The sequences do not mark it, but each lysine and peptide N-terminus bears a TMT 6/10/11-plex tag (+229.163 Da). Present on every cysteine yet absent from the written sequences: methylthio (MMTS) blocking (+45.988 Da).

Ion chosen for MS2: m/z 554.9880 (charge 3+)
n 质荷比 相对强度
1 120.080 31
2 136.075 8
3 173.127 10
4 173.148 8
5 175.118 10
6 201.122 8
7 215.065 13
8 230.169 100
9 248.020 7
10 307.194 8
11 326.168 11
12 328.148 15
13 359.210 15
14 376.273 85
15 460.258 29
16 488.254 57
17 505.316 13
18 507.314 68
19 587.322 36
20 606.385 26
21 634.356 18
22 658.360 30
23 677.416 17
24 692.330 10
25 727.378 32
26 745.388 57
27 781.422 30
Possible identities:
1. EEVASLQAVMK	0.99
Calculated mass: 1661.9428 Da | Mass error: -0.4 ppm | Matched intensity: 76% | Backbone bonds with an ion: 9 of 10 | Taxon: Rattus norvegicus
Fragment annotation: 173.127 [internal-SL-28], 201.122 [internal-SL], 230.169 [tag ion], 359.210 [b1], 376.273 [y1], 460.258 [a2], 488.254 [b2], 507.314 [y2], 587.322 [b3], 606.385 [y3], 658.360 [b4], 677.416 [y4], 727.378 [b5-18], 745.388 [b5]

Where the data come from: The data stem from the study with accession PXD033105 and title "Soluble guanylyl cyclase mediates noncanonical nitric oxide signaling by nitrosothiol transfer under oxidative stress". The study's record names Mus musculus and Rattus norvegicus. The sample was digested using trypsin. MS instrument: Q Exactive HF.